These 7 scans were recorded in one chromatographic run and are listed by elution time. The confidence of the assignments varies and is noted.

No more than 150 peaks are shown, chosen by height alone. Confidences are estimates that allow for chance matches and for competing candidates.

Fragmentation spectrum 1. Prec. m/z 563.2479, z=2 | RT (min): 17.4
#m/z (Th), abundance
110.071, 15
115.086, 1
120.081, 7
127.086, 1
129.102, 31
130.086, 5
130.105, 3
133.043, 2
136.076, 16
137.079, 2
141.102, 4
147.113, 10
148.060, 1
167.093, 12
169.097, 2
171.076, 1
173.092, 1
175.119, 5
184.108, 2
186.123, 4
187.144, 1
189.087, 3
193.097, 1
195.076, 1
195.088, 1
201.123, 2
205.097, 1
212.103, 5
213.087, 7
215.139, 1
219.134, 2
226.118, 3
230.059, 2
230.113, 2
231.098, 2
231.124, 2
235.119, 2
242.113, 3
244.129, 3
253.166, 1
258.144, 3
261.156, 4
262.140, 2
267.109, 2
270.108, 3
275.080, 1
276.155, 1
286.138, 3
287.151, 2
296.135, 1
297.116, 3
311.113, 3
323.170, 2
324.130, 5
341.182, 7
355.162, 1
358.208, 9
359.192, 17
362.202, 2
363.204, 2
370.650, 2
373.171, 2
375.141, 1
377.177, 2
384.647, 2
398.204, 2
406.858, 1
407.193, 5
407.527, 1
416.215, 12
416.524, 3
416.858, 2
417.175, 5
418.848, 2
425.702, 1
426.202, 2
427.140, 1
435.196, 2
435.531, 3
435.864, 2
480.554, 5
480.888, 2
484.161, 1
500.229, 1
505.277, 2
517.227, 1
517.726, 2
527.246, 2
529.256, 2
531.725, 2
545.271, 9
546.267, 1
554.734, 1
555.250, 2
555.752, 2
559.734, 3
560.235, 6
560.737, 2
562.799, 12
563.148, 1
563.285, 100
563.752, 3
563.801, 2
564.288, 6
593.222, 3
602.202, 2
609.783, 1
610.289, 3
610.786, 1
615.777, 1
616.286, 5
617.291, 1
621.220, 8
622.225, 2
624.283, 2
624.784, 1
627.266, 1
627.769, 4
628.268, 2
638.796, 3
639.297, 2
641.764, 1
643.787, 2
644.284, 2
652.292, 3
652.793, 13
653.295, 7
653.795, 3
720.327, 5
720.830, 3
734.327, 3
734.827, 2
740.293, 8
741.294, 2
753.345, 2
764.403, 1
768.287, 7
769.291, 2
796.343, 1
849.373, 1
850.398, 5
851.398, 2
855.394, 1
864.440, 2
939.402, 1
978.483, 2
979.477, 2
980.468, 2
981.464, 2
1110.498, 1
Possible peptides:
1) H(cam)EC(cam)HFPNK, about even, 55%
2) (cam)-HEC(cam)HFPNK, less likely, 10%
3) HEC(cam)H(cam)FPNK, less likely, 10%
Same sequence; the site is what is uncertain.
Matched peaks (best match):
147.113 y(1)
261.156 y(2)
358.208 y(3)
505.277 y(4)
324.130 b(2)
484.161 b(3)
621.220 b(4)
311.113 b(4)++
768.287 b(5)
384.647 b(5)++
129.102 y(1)-H2O
130.086 y(1)-NH3
244.129 y(2)-NH3
341.182 y(3)-NH3
167.093 a(1)
296.135 a(2)
593.222 a(4)
740.293 a(5)
554.734 prec-NH3++
427.140 int. EC(cam)H
110.071 imm. H
120.081 imm. F
133.043 imm. C(cam)
130.105 y(1)-H2O 13C
622.225 b(4) 13C
741.294 a(5) 13C
769.291 b(5) 13C

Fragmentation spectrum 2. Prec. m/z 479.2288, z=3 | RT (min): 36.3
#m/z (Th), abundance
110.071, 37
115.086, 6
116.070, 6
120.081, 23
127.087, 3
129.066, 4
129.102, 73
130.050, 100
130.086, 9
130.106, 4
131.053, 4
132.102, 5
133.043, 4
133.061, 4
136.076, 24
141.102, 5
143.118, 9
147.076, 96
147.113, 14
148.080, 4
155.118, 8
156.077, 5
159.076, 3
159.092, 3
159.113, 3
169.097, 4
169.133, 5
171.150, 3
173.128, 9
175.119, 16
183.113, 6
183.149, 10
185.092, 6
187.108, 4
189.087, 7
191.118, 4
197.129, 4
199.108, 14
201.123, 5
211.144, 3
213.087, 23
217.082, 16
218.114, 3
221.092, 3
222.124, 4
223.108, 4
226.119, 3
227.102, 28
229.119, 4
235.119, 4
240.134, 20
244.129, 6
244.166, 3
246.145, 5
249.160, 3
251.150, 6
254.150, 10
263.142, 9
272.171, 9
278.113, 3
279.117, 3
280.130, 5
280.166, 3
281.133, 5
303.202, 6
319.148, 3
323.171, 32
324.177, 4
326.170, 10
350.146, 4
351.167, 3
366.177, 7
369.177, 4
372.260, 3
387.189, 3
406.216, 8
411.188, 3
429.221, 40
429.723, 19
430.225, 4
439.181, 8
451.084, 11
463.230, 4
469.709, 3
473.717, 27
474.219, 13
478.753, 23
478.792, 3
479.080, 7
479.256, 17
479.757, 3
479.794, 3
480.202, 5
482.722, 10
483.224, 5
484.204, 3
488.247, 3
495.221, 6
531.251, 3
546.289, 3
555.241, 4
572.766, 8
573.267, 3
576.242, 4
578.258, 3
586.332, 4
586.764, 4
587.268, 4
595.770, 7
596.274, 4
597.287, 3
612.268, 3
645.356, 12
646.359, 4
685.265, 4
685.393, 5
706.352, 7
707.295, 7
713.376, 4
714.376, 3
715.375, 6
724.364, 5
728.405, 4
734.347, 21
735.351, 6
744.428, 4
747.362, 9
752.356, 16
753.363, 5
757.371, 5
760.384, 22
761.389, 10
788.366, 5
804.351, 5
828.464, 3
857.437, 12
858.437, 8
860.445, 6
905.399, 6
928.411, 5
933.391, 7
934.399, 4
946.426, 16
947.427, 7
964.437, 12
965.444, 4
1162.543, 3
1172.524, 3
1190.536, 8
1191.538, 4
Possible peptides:
1) EKEDLHPDPEVQ, almost certain, 99%
Bond coverage: 7 of 11 | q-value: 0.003 | Residues the ladder does not order: E1-E3, D4-H6
Matched peaks:
147.076 y(1)
246.145 y(2)
587.268 y(5)
387.189 b(3)
752.356 b(6)
964.437 b(8)
482.722 b(8)++
531.251 b(9)++
1190.536 b(10)
595.770 b(10)++
129.066 y(1)-H2O
130.050 y(1)-NH3
229.119 y(2)-NH3
804.351 y(7)-NH3
240.134 b(2)-H2O
369.177 b(3)-H2O
185.092 b(3)-H2O++
484.204 b(4)-H2O
597.287 b(5)-H2O
734.347 b(6)-H2O
946.426 b(8)-H2O
473.717 b(8)-H2O++
1172.524 b(10)-H2O
586.764 b(10)-H2O++
724.364 a(6)
1162.543 a(10)
326.170 int. PEV
350.146 int. HPD
366.177 int. DLH
439.181 int. PDPE
463.230 int. DLHP
495.221 int. EDLH
110.071 imm. H
131.053 y(1)-NH3 13C
148.080 y(1) 13C
474.219 b(8)-H2O++ 13C
483.224 b(8)++ 13C
596.274 b(10)++ 13C
735.351 b(6)-H2O 13C
753.363 b(6) 13C
947.427 b(8)-H2O 13C
965.444 b(8) 13C
1191.538 b(10) 13C

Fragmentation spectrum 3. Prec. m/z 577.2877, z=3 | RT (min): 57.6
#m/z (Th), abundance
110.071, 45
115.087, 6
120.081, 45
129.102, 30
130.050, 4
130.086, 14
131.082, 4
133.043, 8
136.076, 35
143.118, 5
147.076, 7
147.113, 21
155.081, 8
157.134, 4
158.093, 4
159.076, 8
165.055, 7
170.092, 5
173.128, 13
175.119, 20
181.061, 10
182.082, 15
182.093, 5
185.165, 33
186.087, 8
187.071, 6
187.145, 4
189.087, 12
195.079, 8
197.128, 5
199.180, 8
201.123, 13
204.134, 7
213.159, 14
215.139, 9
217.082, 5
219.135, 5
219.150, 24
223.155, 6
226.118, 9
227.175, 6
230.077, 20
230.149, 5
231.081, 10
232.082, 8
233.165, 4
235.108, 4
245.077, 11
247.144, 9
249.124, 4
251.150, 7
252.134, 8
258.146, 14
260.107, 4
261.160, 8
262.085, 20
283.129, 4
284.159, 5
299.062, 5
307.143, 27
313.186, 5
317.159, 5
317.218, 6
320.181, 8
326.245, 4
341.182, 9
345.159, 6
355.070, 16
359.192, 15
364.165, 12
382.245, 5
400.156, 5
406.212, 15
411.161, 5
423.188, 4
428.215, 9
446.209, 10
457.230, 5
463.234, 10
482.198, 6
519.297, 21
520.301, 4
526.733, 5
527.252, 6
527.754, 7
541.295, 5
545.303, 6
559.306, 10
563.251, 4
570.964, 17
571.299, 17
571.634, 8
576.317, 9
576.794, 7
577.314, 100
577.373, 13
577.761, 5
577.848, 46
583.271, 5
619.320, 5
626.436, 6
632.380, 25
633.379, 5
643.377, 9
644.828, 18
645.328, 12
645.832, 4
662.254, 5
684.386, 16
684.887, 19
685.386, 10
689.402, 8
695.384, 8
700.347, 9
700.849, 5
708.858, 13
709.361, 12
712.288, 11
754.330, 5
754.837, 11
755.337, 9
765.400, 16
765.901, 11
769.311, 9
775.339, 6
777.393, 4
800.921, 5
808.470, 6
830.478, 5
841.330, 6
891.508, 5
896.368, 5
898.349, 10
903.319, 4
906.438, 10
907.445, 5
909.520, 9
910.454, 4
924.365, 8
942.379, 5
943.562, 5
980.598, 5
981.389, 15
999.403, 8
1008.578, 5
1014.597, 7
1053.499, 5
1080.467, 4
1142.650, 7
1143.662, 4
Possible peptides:
1) SEH(cam)ATEGETVILVC(cam)K, more likely than not, 65%
Matched peaks:
147.113 y(1)
307.143 y(2)
406.212 y(3)
519.297 y(4)
632.380 y(5)
217.082 b(2)
411.161 b(3)
482.198 b(4)
712.288 b(6)
769.311 b(7)
898.349 b(8)
999.403 b(9)
129.102 y(1)-H2O
130.086 y(1)-NH3
981.389 b(9)-H2O
1080.467 b(10)-H2O
189.087 a(2)
326.245 int. VIL
110.071 imm. H
133.043 imm. C(cam)
520.301 y(4) 13C
633.379 y(5) 13C

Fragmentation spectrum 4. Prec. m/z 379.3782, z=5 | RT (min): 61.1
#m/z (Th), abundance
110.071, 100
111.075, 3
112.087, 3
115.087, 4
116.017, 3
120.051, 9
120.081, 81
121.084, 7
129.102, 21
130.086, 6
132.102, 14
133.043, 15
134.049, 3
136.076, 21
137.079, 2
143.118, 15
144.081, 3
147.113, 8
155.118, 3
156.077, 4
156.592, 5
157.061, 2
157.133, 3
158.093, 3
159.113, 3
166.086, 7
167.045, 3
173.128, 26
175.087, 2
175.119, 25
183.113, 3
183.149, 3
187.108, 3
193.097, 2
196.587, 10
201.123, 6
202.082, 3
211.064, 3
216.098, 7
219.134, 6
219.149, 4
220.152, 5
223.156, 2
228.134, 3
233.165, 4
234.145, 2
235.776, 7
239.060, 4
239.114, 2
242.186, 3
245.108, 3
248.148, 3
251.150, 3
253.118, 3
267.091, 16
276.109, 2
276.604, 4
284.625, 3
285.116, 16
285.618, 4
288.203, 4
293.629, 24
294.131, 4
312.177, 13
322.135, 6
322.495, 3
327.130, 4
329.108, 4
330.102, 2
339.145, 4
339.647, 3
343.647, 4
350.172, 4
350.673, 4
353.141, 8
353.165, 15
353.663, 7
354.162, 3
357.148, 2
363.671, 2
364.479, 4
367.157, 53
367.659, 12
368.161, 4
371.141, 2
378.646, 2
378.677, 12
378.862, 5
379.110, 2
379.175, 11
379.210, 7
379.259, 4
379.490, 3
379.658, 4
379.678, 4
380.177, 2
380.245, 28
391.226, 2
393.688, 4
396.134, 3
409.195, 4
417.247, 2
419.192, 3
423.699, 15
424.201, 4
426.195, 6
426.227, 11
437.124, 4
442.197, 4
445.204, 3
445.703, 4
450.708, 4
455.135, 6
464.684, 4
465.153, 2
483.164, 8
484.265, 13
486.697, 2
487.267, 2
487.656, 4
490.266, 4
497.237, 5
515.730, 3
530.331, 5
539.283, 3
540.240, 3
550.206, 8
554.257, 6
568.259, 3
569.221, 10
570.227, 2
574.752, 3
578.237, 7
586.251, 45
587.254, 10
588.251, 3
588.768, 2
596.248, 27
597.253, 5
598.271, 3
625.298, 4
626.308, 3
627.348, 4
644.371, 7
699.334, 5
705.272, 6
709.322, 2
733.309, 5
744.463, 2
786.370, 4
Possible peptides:
1) M(ox)HE(-h2o)SLHLFNSIC(cam)NHR, about even, 45%
2) M(ox)HES(-h2o)LHLFNSIC(cam)NHR, less likely, 20%
Same sequence; the site is what is uncertain.
Matched peaks (best match):
175.119 y(1)
312.177 y(2)
156.592 y(2)++
586.251 y(4)
293.629 y(4)++
699.334 y(5)
350.172 y(5)++
786.370 y(6)
393.688 y(6)++
450.708 y(7)++
396.134 b(3)
483.164 b(4)
596.248 b(5)
733.309 b(6)
367.157 b(6)++
245.108 b(6)+++
423.699 b(7)++
497.237 b(8)++
554.257 b(9)++
158.093 y(1)-NH3
409.195 y(3)-NH3
569.221 y(4)-NH3
285.116 y(4)-NH3++
442.197 y(7)-NH3++
515.730 y(8)-NH3++
267.091 b(2)-H2O
134.049 b(2)-H2O++
465.153 b(4)-H2O
578.237 b(5)-H2O
588.768 b(10)-H2O++
568.259 a(5)
173.128 int. SL-CO
183.113 int. SL-H2O
201.123 int. SL
202.082 int. NS
223.156 int. LH-CO
251.150 int. LH
110.071 imm. H
112.087 imm. R-NH3
120.081 imm. F
133.043 imm. C(cam)
111.075 imm. H 13C
121.084 imm. F 13C
285.618 y(4)-NH3++ 13C
294.131 y(4)++ 13C
367.659 b(6)++ 13C
368.161 b(6)++ 13C2
424.201 b(7)++ 13C
570.227 y(4)-NH3 13C
587.254 y(4) 13C
597.253 b(5) 13C

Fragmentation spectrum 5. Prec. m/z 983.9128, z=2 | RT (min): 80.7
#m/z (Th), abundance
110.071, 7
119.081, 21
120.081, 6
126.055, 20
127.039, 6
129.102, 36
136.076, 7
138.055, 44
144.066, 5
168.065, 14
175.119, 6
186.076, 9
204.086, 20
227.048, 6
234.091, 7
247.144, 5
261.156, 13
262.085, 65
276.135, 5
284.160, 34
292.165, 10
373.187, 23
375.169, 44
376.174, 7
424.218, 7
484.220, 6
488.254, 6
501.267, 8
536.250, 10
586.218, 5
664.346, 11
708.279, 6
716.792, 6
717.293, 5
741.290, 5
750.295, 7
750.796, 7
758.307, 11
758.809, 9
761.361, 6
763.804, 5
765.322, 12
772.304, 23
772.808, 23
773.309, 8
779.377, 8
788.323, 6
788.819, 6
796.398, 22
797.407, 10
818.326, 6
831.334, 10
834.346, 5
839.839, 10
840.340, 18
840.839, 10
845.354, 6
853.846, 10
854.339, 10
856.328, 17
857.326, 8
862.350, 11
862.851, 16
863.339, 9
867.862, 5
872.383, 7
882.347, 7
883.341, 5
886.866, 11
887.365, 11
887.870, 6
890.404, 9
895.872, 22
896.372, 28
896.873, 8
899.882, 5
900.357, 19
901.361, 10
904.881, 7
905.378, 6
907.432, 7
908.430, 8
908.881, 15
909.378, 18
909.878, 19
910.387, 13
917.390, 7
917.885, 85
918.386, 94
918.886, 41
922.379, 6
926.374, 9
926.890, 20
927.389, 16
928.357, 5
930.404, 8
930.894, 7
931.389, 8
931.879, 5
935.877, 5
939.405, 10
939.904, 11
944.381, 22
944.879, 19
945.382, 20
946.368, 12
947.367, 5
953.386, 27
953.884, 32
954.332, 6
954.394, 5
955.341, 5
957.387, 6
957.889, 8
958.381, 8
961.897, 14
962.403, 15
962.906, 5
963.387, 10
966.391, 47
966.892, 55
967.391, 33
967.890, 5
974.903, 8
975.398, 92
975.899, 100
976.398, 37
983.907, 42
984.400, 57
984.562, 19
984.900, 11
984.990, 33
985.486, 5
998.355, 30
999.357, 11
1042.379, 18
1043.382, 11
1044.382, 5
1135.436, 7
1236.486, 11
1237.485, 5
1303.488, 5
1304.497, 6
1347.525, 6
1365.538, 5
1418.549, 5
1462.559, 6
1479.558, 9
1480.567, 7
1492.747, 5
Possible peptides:
1) TC(cam)LLNETGDEPFQYKN, carrying a calcium ion in place of two protons (+37.947 Da) at an undetermined site, highly likely, 90%
Matched peaks:
261.156 y(2)
424.218 y(3)
796.398 y(6)
963.387 y(7)
1135.436 y(9)
1236.486 y(10)
1365.538 y(11)
1479.558 y(12)
262.085 b(2)
375.169 b(3)
488.254 b(4)
917.885 b(15)++
779.377 y(6)-NH3
946.368 y(7)-NH3
1347.525 y(11)-H2O
788.323 y(13)-NH3++
872.383 b(8)-NH3
908.881 b(15)-H2O++
234.091 a(2)
974.903 prec-H2O++
975.398 prec-NH3++
983.907 prec++
373.187 int. PFQ
536.250 int. PFQY
664.346 int. PFQYK
120.081 imm. F
136.076 imm. Y
376.174 b(3) 13C
788.819 y(13)-NH3++ 13C
797.407 y(6) 13C
909.378 b(15)-H2O++ 13C
909.878 b(15)-H2O++ 13C2
910.387 b(15)-H2O++ 13C3
918.386 b(15)++ 13C
918.886 b(15)++ 13C2
947.367 y(7)-NH3 13C
975.899 prec-NH3++ 13C
976.398 prec-NH3++ 13C2
1237.485 y(10) 13C
1480.567 y(12) 13C

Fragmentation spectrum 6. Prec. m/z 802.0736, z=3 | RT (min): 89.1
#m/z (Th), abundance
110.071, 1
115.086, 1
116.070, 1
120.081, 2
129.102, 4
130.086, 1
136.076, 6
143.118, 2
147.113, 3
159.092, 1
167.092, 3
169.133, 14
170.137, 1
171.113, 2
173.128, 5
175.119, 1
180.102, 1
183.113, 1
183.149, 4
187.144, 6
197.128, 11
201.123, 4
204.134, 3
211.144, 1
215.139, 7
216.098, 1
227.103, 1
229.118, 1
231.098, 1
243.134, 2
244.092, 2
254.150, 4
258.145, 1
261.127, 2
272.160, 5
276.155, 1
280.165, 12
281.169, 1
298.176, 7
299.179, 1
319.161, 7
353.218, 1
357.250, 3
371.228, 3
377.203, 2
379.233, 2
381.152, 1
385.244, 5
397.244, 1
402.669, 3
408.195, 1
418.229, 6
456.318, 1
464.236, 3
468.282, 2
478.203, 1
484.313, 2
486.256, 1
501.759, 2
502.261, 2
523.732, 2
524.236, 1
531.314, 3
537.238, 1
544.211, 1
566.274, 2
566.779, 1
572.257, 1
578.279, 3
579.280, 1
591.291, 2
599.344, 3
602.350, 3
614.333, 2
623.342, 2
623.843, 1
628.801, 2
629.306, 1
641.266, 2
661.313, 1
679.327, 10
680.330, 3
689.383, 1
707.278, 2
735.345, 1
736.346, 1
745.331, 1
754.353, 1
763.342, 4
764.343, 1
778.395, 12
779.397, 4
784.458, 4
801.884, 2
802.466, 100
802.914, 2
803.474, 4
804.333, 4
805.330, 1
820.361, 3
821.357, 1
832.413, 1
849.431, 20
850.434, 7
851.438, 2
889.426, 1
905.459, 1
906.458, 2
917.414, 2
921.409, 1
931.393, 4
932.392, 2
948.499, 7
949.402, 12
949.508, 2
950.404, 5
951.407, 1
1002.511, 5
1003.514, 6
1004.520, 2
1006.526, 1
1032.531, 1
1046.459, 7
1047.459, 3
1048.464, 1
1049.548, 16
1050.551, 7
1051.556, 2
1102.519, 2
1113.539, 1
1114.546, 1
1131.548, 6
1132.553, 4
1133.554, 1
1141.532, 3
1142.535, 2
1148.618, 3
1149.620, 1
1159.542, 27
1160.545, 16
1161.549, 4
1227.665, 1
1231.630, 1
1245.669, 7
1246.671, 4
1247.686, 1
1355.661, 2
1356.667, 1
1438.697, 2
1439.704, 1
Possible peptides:
1) EIYYH(cam)GEPIPVTVAVTNSTEK, more likely than not, 70%
Matched peaks:
147.113 y(1)
276.155 y(2)
377.203 y(3)
464.236 y(4)
578.279 y(5)
679.327 y(6)
778.395 y(7)
849.431 y(8)
948.499 y(9)
1049.548 y(10)
1148.618 y(11)
1245.669 y(12)
623.342 y(12)++
243.134 b(2)
763.342 b(5)
820.361 b(6)
949.402 b(7)
1046.459 b(8)
523.732 b(8)++
1159.542 b(9)
628.801 b(10)++
1355.661 b(11)
129.102 y(1)-H2O
130.086 y(1)-NH3
258.145 y(2)-H2O
180.102 y(3)-H2O++
661.313 y(6)-H2O
832.413 y(8)-NH3
1227.665 y(12)-H2O
614.333 y(12)-H2O++
745.331 b(5)-H2O
931.393 b(7)-H2O
1141.532 b(9)-H2O
1438.697 b(12)-H2O
215.139 a(2)
735.345 a(5)
921.409 a(7)
1131.548 a(9)
143.118 int. VA-CO
169.133 int. PV-CO
171.113 int. VA
173.128 int. VT-CO
183.113 int. VT-H2O
183.149 int. PI-CO
197.128 int. PV
201.123 int. VT
211.144 int. PI
216.098 int. TN
227.103 int. EP
231.098 int. TE
254.150 int. TVA-H2O
272.160 int. TVA
280.165 int. PVT-H2O
298.176 int. PVT
371.228 int. VTVA
381.152 int. H(cam)GE
397.244 int. PVTV
468.282 int. PVTVA
478.203 int. H(cam)GEP
544.211 int. YH(cam)GE
110.071 imm. H
136.076 imm. Y
170.137 int. PV-CO 13C
281.169 int. PVT-H2O 13C
299.179 int. PVT 13C
524.236 b(8)++ 13C
579.280 y(5) 13C
623.843 y(12)++ 13C
629.306 b(10)++ 13C
680.330 y(6) 13C
764.343 b(5) 13C
779.397 y(7) 13C
821.357 b(6) 13C
850.434 y(8) 13C
851.438 y(8) 13C2
932.392 b(7)-H2O 13C
949.508 y(9) 13C
950.404 b(7) 13C
951.407 b(7) 13C2
1047.459 b(8) 13C
1048.464 b(8) 13C2
1050.551 y(10) 13C
1051.556 y(10) 13C2
1132.553 a(9) 13C
1133.554 a(9) 13C2
1142.535 b(9)-H2O 13C
1149.620 y(11) 13C
1160.545 b(9) 13C
1161.549 b(9) 13C2
1246.671 y(12) 13C
1356.667 b(11) 13C
1439.704 b(12)-H2O 13C

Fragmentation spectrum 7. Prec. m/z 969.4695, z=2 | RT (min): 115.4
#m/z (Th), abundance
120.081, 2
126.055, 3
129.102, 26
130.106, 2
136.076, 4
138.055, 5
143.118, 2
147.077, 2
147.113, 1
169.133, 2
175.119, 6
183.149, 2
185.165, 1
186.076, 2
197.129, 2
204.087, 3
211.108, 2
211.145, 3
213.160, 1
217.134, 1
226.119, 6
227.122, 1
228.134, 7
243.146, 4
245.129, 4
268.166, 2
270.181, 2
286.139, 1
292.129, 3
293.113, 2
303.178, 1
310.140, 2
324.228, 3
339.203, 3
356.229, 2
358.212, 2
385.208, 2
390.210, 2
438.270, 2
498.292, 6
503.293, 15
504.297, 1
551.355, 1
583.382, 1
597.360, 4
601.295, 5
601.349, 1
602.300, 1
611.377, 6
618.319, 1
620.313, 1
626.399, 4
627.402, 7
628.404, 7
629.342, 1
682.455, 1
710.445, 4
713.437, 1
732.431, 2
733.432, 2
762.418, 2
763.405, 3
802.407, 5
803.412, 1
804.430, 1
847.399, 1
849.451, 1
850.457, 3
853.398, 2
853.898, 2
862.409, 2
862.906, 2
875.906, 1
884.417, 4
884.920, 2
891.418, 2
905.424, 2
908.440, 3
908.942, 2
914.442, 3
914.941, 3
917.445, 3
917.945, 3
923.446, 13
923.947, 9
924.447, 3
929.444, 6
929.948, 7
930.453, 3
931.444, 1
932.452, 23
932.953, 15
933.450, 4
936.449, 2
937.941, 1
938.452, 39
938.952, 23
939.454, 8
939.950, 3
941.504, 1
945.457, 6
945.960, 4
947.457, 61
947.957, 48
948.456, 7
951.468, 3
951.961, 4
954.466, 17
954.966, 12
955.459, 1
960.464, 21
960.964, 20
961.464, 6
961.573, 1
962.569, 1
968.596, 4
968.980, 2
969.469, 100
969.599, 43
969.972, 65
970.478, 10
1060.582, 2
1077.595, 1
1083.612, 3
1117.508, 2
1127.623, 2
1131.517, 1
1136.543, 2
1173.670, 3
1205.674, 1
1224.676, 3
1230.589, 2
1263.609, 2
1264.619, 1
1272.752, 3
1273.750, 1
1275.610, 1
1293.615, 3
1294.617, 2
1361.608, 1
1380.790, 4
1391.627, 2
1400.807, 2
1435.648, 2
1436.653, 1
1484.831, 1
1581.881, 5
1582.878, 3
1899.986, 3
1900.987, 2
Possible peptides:
1) GLPVALVTSMEPSDLSGAR with a calcium ion in place of two protons (+37.947 Da) (unlocalised), highly likely, 90%
Matched peaks:
175.119 y(1)
303.178 y(3)
390.210 y(4)
503.293 y(5)
618.319 y(6)
802.407 y(8)
884.417 y(17)++
268.166 b(3)
438.270 b(5)
551.355 b(6)
1136.543 b(11)
1435.648 b(14)
601.295 y(6)-NH3
875.906 y(17)-NH3++
932.452 y(18)-NH3++
143.118 a(2)
960.464 prec-H2O++
969.469 prec++
504.297 y(5) 13C
602.300 y(6)-NH3 13C
803.412 y(8) 13C
884.920 y(17)++ 13C
932.953 y(18)-NH3++ 13C
933.450 y(18)-NH3++ 13C2
960.964 prec-H2O++ 13C
961.464 prec-H2O++ 13C2
969.972 prec++ 13C
970.478 prec++ 13C2
1436.653 b(14) 13C

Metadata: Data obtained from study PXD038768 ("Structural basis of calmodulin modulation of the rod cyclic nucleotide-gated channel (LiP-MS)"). Sample species: Bos taurus. Sample details: material: rod outer segment membranes. The digesting enzyme was trypsin. Instrument: Orbitrap Exploris 480 (fragmentation by HCD).